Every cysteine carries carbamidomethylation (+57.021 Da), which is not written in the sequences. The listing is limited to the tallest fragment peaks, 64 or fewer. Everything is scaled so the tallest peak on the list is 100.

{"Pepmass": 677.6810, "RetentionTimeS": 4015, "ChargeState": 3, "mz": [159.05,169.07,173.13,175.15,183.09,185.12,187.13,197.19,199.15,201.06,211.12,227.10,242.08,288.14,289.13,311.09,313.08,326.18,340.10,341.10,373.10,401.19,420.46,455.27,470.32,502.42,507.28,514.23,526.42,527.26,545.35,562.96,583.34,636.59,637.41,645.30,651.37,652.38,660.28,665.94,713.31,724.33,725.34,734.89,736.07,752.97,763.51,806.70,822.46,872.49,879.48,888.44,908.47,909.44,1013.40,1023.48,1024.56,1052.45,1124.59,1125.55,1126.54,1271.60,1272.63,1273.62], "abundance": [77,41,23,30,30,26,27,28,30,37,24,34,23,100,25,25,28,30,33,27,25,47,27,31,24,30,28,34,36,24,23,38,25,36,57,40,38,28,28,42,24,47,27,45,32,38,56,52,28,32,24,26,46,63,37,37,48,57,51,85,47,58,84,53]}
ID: no peptide assigned
Precursor neutral mass: 2030.021 Da

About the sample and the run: Sample species: Homo sapiens. Sample conditions: material: skeletal muscle biopsy; clinical group: healthy (no neuromuscular disorder); extract: whole tissue protein lysate, tryptic digest. The protease used was trypsin. Data were collected with HCD fragmentation on Orbitrap Fusion Lumos. Fragments were measured at unit resolution, so match them within 0.5 m/z.